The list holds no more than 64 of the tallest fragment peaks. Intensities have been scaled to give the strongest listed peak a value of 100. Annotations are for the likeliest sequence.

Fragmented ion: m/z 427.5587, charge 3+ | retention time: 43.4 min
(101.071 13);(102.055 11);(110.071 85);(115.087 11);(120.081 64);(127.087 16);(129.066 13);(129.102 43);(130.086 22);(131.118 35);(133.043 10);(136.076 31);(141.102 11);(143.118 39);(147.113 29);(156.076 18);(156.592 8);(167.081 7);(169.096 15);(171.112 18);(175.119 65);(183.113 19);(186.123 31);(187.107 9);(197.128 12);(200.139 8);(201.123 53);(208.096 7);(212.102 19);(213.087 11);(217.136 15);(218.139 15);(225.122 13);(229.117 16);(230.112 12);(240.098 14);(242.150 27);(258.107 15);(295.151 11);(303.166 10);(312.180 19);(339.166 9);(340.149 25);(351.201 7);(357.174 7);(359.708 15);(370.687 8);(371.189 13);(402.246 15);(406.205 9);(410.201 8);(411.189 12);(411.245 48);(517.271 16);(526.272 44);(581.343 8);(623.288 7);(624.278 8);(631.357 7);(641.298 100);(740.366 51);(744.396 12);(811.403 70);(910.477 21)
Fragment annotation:
imm(Q) 101.07
imm(E) 102.06
imm(H) 110.07
int. VA-CO 143.12
y2^2 156.59
int. VA 171.11
y1 175.12
int. EV-CO 201.12
b2-NH3 225.12
int. EV 229.12
int. QE-CO 230.11
int. QE-H2O 240.10
b2 242.15
int. QE 258.11
y2-NH3 295.15
y2 312.18
int. QEV-H2O 339.17
int. QEV 357.17
y6^2 370.69
b3 371.19
y7^2 406.21
y3 411.25
y4 526.27
y5-H2O 623.29
y5-NH3 624.28
y5 641.30
y6 740.37
y7 811.40
y8 910.48
Matches: {"IQEVAVDDVHR": "99%"}
Formula: C54H89N17O19 | Calculated mass: 1279.6521 Da | Matched intensity: 57% | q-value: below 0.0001 | Observed mass: 1279.654 Da

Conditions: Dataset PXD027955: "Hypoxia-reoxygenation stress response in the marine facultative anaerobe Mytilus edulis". The sample material stems from Mytilus edulis. Experimental condition: material: digestive gland mitochondria; extract: phosphoprotein enrichment; treatment: normoxic control. Proteolysis: trypsin. The spectra were recorded on Q Exactive.